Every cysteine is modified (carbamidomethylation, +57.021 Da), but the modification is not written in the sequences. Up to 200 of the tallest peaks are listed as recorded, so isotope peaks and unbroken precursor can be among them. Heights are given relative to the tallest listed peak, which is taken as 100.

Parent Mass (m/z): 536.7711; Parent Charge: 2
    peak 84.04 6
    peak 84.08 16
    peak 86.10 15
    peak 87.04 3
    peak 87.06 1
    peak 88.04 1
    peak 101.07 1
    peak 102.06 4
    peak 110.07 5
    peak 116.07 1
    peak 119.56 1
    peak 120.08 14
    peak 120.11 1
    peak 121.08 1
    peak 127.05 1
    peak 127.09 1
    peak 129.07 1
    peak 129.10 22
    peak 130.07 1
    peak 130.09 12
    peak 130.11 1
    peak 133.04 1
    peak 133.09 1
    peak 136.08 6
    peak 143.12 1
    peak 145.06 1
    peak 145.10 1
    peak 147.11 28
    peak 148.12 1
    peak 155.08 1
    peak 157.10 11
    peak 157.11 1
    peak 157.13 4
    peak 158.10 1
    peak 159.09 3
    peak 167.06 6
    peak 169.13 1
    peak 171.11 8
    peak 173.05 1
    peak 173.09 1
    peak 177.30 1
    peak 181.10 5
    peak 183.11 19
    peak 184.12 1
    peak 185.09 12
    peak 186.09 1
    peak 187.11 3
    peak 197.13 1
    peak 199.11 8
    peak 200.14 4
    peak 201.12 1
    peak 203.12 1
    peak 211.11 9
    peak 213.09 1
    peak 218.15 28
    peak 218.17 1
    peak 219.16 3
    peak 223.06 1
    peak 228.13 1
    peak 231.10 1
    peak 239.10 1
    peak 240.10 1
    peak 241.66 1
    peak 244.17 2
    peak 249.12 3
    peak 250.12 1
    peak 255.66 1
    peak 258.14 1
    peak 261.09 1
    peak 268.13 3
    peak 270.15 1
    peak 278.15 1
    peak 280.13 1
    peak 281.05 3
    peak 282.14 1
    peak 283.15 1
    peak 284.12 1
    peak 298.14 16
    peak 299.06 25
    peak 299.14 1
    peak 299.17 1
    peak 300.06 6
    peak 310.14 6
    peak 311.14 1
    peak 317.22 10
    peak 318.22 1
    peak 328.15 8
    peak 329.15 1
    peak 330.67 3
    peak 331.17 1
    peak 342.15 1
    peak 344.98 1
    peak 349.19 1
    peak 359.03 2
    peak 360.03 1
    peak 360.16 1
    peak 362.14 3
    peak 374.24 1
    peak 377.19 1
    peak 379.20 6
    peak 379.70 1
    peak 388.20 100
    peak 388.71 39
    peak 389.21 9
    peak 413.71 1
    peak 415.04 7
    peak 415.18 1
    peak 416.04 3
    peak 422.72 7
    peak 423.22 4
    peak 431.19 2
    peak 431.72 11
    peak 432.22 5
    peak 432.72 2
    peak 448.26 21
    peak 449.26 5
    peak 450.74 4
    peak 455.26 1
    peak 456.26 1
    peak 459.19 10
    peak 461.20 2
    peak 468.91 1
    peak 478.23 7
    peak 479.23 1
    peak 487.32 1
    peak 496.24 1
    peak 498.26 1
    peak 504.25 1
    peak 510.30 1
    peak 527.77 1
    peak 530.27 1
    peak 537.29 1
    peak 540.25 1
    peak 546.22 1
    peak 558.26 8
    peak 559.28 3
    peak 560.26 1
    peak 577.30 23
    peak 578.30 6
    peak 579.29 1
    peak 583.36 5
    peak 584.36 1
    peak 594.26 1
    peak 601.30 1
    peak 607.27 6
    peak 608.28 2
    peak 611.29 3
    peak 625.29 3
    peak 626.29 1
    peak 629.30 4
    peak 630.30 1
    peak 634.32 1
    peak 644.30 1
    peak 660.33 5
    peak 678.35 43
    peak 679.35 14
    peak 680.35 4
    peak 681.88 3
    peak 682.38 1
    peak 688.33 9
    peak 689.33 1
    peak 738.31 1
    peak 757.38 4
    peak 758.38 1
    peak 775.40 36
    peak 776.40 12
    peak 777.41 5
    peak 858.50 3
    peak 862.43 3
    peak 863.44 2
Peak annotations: 84.04 is a1; 84.08 is Imm-K-NH3; 101.07 is Imm-Q; 102.06 is Imm-E; 129.10 is y1-H2O; 130.09 is y1-NH3; 130.11 is y1-H2O isotope; 143.12 is int(VA-CO); 147.11 is y1; 148.12 is y1 isotope; 157.10 is int(SP-CO); 158.10 is int(SP-CO) isotope; 171.11 is int(VA); 181.10 is int(PT-H2O); 183.11 is a2; 184.12 is a2 isotope; 185.09 is int(SP); 186.09 is int(SP) isotope; 187.11 is int(VS); 199.11 is int(PT); 200.14 is y2-H2O; 201.12 is y2-NH3; 211.11 is b2; 213.09 is int(TE-H2O); 218.15 is y2; 219.16 is y2 isotope; 231.10 is int(TE); 261.09 is int(EM); 270.15 is a3; 280.13 is b3-H2O; 298.14 is b3; 299.14 is b3 isotope; 310.14 is int(PTE-H2O); 311.14 is int(PTE-H2O) isotope; 317.22 is y3; 318.22 is y3 isotope; 328.15 is int(PTE); 329.15 is int(PTE) isotope; 330.67 is y6-H2O 2+; 331.17 is y6-H2O 2+ isotope; 342.15 is int(EMV-H2O); 360.16 is int(EMV); 362.14 is int(TEM); 377.19 is b4-H2O; 379.20 is y7-H2O 2+; 388.20 is y7 2+; 388.71 is y7 2+ isotope; 389.21 is y7 2+ 2nd isotope; 422.72 is y8-H2O 2+; 423.22 is y8-H2O 2+ isotope; 431.19 is int(EMVA); 431.72 is y8 2+; 432.22 is y8 2+ isotope; 432.72 is y8 2+ 2nd isotope; 448.26 is y4; 449.26 is y4 isotope; 459.19 is int(PTEM); 478.23 is b5-H2O; 496.24 is b5; 527.77 is p-H2O 2+; 558.26 is int(PTEMV); 577.30 is y5; 578.30 is y5 isotope; 607.27 is b6-H2O; 625.29 is b6; 626.29 is b6 isotope; 629.30 is int(PTEMVA); 630.30 is int(PTEMVA) isotope; 660.33 is y6-H2O; 678.35 is y6; 679.35 is y6 isotope; 680.35 is y6 2nd isotope; 738.31 is b7-H2O; 757.38 is y7-H2O; 758.38 is y7-H2O isotope; 775.40 is y7; 776.40 is y7 isotope; 777.41 is y7 2nd isotope; 862.43 is y8
Assignment: [Gln->pyro-Glu]-QVSPTEMVAK
Confidence in the match: confident, 99%
Formula: C46H77N11O16S
Theoretical neutral mass: 1071.5270 Da
Error: +0.6 ppm
Explained intensity: 76%
Source protein: BEN domain-containing protein 3 (BEND3, Q5T5X7)
Residues: 230-239
Taxon: Homo sapiens
Measured neutral mass: 1071.528 Da
Stretches of unproven order: Q1-V2

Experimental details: This sample is of Homo sapiens origin. Sample details: strain: U2OS; treatment: hydroxyurea; time: 2 h; extract: His10-SUMO-2 conjugate purification (denaturing). Protease for the digest: trypsin. Fragmentation was carried out by HCD.